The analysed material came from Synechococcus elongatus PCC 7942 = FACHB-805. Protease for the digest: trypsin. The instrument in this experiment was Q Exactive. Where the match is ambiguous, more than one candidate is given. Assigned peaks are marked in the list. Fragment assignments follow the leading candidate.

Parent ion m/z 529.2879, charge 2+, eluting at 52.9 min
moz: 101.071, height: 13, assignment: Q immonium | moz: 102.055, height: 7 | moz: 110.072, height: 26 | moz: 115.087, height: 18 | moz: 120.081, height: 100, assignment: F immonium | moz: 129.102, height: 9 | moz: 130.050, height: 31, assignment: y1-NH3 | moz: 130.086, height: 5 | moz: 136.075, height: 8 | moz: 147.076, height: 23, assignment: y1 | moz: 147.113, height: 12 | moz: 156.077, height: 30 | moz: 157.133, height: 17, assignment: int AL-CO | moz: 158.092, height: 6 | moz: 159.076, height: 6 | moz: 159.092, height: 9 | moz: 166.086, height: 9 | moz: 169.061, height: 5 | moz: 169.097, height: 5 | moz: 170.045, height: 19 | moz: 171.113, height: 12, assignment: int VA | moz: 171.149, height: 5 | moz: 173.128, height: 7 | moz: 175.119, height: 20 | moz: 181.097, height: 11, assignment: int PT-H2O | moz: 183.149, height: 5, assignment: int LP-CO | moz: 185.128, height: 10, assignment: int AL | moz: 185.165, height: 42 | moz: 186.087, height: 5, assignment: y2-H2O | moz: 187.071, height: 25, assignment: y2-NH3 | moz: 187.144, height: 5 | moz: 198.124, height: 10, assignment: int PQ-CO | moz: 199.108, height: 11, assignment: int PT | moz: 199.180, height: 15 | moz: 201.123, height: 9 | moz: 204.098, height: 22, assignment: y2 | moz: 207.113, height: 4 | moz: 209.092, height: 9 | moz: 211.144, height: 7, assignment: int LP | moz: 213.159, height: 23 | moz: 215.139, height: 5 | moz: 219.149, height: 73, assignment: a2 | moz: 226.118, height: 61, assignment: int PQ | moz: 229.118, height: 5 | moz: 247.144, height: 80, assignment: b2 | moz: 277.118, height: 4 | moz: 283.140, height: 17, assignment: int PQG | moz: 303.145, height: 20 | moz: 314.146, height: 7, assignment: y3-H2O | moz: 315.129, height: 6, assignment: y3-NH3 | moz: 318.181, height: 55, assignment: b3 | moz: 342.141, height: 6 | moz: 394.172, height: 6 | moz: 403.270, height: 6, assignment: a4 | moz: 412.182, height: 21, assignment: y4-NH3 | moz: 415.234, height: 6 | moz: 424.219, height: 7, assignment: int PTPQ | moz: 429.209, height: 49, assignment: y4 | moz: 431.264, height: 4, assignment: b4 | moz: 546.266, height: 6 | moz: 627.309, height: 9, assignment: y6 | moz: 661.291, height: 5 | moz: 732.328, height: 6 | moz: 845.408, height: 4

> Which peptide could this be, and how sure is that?
FVALPTPQGQ - secure

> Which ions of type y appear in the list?
y1, y2, y4 and y6.

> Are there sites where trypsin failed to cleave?
The peptide contains none.

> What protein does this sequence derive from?
Organic solvent tolerance-like N-terminal domain-containing protein (Synpcc7942_0514, Q31QX3), residues 118 to 127; it is shared, with other genes numbering 1.

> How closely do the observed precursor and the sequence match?
Calculation gives m/z 529.2875, hence an error of +0.8 ppm.